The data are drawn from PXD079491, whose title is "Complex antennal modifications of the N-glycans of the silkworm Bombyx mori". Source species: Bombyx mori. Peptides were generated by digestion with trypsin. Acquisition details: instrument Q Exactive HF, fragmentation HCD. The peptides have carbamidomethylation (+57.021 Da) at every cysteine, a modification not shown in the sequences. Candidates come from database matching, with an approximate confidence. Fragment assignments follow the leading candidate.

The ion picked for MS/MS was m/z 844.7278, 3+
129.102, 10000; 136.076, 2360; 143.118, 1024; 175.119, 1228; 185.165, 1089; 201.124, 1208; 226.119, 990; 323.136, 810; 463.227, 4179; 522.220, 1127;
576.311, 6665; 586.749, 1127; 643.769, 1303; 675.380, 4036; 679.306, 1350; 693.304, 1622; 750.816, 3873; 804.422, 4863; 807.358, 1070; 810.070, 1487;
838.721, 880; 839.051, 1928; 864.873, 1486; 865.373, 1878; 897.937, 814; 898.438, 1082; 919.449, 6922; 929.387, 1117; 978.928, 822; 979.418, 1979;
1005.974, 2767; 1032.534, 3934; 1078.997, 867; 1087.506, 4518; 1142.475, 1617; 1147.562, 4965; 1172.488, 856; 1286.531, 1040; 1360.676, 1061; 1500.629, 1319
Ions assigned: none
Match: no peptide assigned
Measured neutral mass: 2531.162 Da